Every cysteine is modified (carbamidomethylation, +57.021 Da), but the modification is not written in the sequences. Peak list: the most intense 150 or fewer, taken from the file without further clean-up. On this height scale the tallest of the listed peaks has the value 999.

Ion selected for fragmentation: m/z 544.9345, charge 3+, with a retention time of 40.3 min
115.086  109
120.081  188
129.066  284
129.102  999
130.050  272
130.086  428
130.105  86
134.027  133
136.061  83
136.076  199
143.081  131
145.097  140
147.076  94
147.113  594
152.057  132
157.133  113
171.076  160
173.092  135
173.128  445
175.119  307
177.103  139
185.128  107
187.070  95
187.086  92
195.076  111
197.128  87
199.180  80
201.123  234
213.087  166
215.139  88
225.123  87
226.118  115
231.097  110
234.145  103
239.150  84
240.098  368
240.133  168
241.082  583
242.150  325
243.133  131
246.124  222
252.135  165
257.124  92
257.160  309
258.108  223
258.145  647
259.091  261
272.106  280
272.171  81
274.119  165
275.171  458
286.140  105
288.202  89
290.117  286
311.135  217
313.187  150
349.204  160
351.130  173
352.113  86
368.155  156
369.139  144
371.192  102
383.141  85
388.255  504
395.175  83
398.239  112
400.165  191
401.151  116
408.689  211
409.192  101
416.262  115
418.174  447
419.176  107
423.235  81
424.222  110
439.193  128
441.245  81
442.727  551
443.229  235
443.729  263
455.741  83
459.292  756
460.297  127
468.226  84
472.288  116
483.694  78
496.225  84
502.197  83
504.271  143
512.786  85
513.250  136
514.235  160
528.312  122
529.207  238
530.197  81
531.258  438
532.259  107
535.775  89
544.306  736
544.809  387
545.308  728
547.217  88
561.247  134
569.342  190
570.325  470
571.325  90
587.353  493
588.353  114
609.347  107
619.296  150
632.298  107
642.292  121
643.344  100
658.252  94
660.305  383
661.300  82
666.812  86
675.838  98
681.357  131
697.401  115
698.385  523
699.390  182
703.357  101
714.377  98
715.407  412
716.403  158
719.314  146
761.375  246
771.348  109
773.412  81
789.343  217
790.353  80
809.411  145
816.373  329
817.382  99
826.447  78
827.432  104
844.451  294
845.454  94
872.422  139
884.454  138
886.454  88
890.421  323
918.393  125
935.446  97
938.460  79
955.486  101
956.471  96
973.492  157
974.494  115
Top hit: CKQ[Deamidated]LEEEQQALQK (confidence 0.99)
Precursor error: -0.5 ppm
Share of listed intensity explained: 39%
Source protein: Tropomyosin beta chain (TPM2, P07951)
Position in protein: 36-48
Protein's organism: Homo sapiens
Neutral mass: 1631.782 Da
Residues whose order the peaks leave open: C1-Q3
Matched peaks: 129.102: y(1)-H2O, 130.086: y(1)-NH3, 130.105: y(1)-H2O M+1, 147.113: y(1), 257.124: b(4)-H2O++, 257.160: y(2)-H2O, 258.145: y(2)-NH3, 272.106: b(2)-NH3, 275.171: y(2), 313.187: int. QAL, 388.255: y(3), 395.175: b(6)++, 400.165: b(3)-H2O, 401.151: b(3)-NH3, 418.174: b(3), 419.176: b(3) M+1, 441.245: int. QQAL, 459.292: y(4), 460.297: y(4) M+1, 513.250: b(4)-H2O, 514.235: b(4)-NH3, 531.258: b(4), 532.259: b(4) M+1, 570.325: y(5)-NH3, 571.325: y(5)-NH3 M+1, 587.353: y(5), 588.353: y(5) M+1, 642.292: b(5)-H2O, 660.305: b(5), 698.385: y(6)-NH3, 699.390: y(6)-NH3 M+1, 715.407: y(6), 789.343: b(6), 790.353: b(6) M+1, 826.447: y(7)-H2O, 827.432: y(7)-NH3, 844.451: y(7), 845.454: y(7) M+1, 918.393: b(7), 955.486: y(8)-H2O, 956.471: y(8)-NH3, 973.492: y(8), 974.494: y(8) M+1

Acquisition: This sample is of Homo sapiens origin. Sequential extraction of vein tissue: 0.5 M NaCl, 0.08% SDS, 4 M guanidine hydrochloride; in-solution tryptic digest; nanoLC-MS/MS on Q Exactive Plus, data-dependent acquisition. Recorded for this sample: material: saphenous vein tissue; clinical group: normal saphenous vein; extract: 4 M guanidine hydrochloride extract. Digested with trypsin. Spectra were acquired by HCD fragmentation.